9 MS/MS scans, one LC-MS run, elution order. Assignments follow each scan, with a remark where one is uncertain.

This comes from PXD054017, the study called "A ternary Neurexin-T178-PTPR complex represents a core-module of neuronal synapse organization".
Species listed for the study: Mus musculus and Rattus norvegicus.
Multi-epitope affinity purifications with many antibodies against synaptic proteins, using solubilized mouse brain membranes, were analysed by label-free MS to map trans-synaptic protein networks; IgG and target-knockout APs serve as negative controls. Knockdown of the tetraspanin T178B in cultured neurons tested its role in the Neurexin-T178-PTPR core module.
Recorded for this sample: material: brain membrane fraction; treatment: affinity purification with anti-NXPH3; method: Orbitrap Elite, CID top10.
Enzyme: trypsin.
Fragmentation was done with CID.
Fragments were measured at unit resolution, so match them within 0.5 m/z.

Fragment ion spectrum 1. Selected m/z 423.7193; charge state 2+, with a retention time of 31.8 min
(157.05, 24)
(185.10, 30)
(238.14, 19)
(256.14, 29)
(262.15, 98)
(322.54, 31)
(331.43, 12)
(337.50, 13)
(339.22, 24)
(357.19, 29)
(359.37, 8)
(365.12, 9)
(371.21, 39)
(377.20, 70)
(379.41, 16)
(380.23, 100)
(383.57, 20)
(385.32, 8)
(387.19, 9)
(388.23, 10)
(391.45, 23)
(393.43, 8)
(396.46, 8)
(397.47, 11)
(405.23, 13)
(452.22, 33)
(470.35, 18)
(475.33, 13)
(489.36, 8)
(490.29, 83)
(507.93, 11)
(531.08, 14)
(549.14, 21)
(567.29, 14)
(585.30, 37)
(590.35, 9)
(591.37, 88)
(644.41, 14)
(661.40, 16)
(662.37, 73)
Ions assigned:
262.15  y2 +SR
377.20  y3 +D
359.37  y6++ +LQV
371.21  b3 +[Formyl]-TLQ
470.35  b4 +V
585.30  b5 +D
157.05  y1-H2O
452.22  b4-H2O
567.29  b5-H2O
Best hit: [Formyl]-TLQVDSR
Posterior probability: 90%

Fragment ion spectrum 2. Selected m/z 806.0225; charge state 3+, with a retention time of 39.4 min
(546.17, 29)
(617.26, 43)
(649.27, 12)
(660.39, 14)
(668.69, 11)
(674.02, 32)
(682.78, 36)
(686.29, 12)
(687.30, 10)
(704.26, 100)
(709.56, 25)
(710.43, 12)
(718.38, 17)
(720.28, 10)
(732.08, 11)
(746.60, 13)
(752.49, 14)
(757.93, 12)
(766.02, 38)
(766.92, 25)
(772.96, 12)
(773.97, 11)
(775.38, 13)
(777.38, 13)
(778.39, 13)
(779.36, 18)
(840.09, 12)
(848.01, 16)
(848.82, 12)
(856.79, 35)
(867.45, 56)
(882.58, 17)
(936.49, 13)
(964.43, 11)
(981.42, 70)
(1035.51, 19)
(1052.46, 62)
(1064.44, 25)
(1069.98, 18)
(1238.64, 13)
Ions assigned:
546.17  y4
617.26  y5 +A
704.26  y6 +S
867.45  y7 +Y
981.42  y8 +N
1052.46  y9 +A
1238.64  y10 +W
1069.98  y18++
649.27  b5
720.28  b6 +A
682.78  b11++
718.38  b12++ +A
775.38  b13++ +N
856.79  b14++ +Y
686.29  y6-H2O
964.43  y8-NH3
674.02  b11-H2O++
848.01  b14-H2O++
779.36  a7
1064.44  b9 or b18++
Best hit: NYN[Deamidated]KQASEQNWANYSAEQNR
Posterior probability: 55%
Close rivals: NYNKQ[Deamidated]ASEQNWANYSAEQNR - 30%; N[Deamidated]YNKQASEQNWANYSAEQNR - 10%

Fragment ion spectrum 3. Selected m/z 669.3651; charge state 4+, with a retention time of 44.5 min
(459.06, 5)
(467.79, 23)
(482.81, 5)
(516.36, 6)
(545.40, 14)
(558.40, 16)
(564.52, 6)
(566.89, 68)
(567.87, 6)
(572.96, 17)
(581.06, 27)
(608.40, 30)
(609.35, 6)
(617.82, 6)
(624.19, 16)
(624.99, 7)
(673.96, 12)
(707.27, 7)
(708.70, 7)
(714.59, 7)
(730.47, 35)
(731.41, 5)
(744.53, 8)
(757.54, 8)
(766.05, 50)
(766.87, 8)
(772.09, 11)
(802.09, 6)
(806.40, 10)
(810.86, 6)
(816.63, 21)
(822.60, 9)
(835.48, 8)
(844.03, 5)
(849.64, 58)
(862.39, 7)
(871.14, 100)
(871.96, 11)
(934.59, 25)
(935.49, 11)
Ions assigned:
566.89  y10++
673.96  y12++ +VD
730.47  y13++ +I
766.05  y14++ +A
822.60  y15++ +L
871.14  y16++ +P
581.06  y16+++
816.63  y23+++
849.64  y24+++ +V
564.52  b6
806.40  b8 +EL
934.59  b9 +Q
467.79  b9++
516.36  b10++ +P
572.96  b11++ +L
608.40  b12++ +A
714.59  b14++ +IV
772.09  b15++ +D
558.40  y5-H2O or b16+++
935.49  b9 isotope
Best hit: KVAAGHELQPLAIVDQ[Deamidated]RPSSRASSR
Posterior probability: 65%
Close rivals: KVAAGHELQPLAIVDQR[Deamidated]PSSRASSR - 10%; KVAAGHELQPLAIVDQRPSSR[Deamidated]ASSR - 10%

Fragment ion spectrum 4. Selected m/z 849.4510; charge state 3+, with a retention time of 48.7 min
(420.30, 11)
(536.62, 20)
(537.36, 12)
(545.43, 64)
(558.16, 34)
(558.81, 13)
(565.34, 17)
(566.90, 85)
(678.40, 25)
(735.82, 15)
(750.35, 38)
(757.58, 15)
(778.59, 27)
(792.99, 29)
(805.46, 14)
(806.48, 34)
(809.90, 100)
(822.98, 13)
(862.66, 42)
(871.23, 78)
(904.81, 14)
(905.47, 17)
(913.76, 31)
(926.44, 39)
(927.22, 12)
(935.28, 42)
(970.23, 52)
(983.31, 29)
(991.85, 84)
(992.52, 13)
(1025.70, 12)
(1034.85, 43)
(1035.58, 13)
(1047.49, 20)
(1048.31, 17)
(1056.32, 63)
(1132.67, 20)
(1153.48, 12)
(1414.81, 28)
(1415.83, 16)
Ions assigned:
420.30  y4
750.35  y7 +SSR
1132.67  y10 +Q[Deamidated]RP
566.90  y10++
871.23  y16++
935.28  y17++ +Q
991.85  y18++ +L
1056.32  y19++ +E
1153.48  y21++ +GH
792.99  y22+++ +A
565.34  b6
678.40  b7 +L
806.48  b8 +Q
1414.81  b14
537.36  a6
1415.83  b14 isotope
Best hit: VAAGHELQPLAIVDQ[Deamidated]RPSSRASSR
Posterior probability: 30%
Close rivals: something unlisted - 70%

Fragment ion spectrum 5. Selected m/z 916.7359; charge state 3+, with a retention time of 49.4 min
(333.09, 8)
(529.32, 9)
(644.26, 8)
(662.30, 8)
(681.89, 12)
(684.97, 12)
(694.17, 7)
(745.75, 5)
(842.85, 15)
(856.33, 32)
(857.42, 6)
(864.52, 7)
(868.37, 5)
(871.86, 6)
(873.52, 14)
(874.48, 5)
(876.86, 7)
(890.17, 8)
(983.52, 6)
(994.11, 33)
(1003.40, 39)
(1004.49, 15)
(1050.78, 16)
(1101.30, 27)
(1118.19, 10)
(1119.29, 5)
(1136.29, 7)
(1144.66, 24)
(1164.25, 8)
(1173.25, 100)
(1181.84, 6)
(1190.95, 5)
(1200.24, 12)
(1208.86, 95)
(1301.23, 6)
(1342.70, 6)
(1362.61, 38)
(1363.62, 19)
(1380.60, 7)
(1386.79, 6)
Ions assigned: no ion series assigned
Best hit: no peptide assigned

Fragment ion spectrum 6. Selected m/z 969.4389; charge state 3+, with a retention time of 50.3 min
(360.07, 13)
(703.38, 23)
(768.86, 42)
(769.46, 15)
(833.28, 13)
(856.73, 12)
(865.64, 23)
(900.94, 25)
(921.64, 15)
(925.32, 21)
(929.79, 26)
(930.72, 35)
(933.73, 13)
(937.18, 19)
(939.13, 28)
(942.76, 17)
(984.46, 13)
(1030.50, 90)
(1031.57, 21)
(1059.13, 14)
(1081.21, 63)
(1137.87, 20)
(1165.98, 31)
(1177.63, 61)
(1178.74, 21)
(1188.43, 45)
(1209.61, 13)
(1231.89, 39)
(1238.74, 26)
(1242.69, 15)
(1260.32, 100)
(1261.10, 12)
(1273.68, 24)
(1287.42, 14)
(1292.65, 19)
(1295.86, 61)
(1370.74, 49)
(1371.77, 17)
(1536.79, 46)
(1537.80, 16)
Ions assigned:
703.38  y6
1030.50  y9 +PDD
1177.63  y10 +F
1292.65  y11 +D
1536.79  y13 +PF
768.86  y13++
937.18  y16++ +HAQ
1081.21  y19++ +SNS
1137.87  y20++ +I
1188.43  y21++ +T
1231.89  y22++ +S
1260.32  y23++ +G
1295.86  y24++ +A
1242.69  b13
1370.74  b14 +Q
865.64  b17++ +PFD
939.13  b18++ +F
856.73  b17-H2O++
1031.57  y9 isotope
1178.74  y10 isotope
1371.77  b14 isotope
1537.80  y13 isotope
Best hit: MGQAGSTISNSHAQPFDFPDDSQNAK[Formyl]K
Posterior probability: 50%
Close rivals: MGQAGSTISNSHAQPFDFPDDS[Formyl]QNAKK - 40%

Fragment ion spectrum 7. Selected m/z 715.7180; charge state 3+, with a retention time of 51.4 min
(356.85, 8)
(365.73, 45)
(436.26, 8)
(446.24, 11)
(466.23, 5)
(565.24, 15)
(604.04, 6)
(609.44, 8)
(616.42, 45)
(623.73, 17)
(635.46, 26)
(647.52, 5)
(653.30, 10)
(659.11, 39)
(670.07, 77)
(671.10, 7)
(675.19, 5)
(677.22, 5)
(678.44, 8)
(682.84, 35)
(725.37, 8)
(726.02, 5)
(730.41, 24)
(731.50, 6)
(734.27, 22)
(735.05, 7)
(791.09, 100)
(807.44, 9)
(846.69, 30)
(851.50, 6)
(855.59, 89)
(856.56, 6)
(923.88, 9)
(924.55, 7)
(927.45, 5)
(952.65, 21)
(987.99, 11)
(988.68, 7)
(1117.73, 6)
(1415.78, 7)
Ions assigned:
446.24  y4
730.41  y6 +QR
365.73  y6++
670.07  y12++
734.27  y13++ +Q[Deamidated]
791.09  y14++ +L
855.59  y15++ +E
923.88  y16++ +H
616.42  y16+++
952.65  y17++ +G
635.46  y17+++
987.99  y18++ +A
659.11  y18+++
682.84  y19+++ +A
436.26  b5
565.24  b6 +E
678.44  b7 +L
807.44  b8 +Q[Deamidated]
1415.78  b14
356.85  y6-H2O++
927.45  y8-NH3
725.37  y13-H2O++
846.69  y15-H2O++
731.50  y6 isotope
Best hit: VAAGHELQ[Deamidated]PLAIVDQRPSSR
Posterior probability: 85%
Close rivals: something unlisted - 15%

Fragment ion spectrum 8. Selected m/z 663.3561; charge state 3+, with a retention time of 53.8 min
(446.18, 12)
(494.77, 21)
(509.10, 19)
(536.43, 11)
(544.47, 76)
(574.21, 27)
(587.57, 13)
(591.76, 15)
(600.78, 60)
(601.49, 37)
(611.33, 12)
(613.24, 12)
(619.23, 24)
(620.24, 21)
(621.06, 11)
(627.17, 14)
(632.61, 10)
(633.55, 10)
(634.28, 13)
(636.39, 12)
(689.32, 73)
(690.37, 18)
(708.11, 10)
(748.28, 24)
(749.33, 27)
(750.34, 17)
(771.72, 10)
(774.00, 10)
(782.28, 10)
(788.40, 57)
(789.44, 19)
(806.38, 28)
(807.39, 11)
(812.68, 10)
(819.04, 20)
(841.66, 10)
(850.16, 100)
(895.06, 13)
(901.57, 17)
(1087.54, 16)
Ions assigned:
446.18  y4
574.21  y5 +Q
689.32  y6 +D
788.40  y7 +V
901.57  y8 +I
806.38  b8
509.10  b10++ +PL
1087.54  b11 +A
544.47  b11++
600.78  b12++ +I
708.11  b14++ +VD
850.16  b16++ +QR
591.76  y11++ or b12-H2O++
690.37  y6 isotope
789.44  y7 isotope
807.39  b8 isotope
Best hit: VAAGHELQPLAIVDQRPSS
Posterior probability: 90%

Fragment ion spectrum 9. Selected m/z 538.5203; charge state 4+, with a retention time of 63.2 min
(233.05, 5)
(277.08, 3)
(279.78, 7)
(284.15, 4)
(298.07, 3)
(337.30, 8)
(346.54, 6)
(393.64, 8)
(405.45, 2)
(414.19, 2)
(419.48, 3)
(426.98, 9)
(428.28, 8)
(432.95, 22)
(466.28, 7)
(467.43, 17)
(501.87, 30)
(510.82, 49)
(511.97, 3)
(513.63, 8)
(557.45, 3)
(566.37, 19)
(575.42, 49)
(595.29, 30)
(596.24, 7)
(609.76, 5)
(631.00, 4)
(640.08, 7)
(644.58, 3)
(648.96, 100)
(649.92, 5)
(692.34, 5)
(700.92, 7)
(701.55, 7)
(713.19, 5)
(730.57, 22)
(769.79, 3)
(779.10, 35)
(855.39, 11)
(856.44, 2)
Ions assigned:
467.43  y7++
510.82  y8++ +S
575.42  y9++ +E
648.96  y10++ +F
432.95  y10+++
730.57  y11++ +Y
779.10  y12++ +P
466.28  b4
595.29  b5 +E
692.34  b6 +P
855.39  b7 +Y
428.28  b7++
501.87  b8++ +F
609.76  b10++ +ES
566.37  b9++ or y9-H2O++
596.24  b5 isotope
856.44  b7 isotope
Best hit: THNLEPYFESFIN[Deamidated]NLRR
Posterior probability: 65%
Close rivals: THNLEPYFESFINN[Deamidated]LRR - 25%